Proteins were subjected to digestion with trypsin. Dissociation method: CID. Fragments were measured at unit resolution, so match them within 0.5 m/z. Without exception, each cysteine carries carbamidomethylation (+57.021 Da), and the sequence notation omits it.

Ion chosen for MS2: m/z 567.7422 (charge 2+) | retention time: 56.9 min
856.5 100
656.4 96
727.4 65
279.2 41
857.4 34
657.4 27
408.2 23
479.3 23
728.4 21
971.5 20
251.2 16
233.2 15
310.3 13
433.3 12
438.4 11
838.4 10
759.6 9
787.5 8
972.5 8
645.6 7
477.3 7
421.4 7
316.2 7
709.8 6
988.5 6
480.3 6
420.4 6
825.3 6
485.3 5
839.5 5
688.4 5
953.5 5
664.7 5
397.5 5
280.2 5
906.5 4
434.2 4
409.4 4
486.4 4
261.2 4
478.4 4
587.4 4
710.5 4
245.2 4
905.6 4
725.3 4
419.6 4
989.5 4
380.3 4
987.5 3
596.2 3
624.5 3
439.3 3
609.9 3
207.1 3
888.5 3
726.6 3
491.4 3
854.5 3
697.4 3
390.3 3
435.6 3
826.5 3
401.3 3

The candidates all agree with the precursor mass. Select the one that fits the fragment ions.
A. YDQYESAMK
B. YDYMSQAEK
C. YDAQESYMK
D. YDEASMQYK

The peptide is YDEASMQYK (D).

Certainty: confident
Fragment matches: 310.3 -> y2, 438.4 -> y3, 656.4 -> y5, 727.4 -> y6, 856.5 -> y7, 971.5 -> y8, 279.2 -> b2, 408.2 -> b3, 479.3 -> b4, 697.4 -> b6, 825.3 -> b7, 988.5 -> b8, 710.5 -> y6-NH3, 838.4 -> y7-H2O, 953.5 -> y8-H2O, 261.2 -> b2-H2O, 251.2 -> a2, 380.3 -> a3, 409.4 -> b3 13C, 439.3 -> y3 13C, 480.3 -> b4 13C, 657.4 -> y5 13C, 728.4 -> y6 13C, 857.4 -> y7 13C, 972.5 -> y8 13C, 989.5 -> b8 13C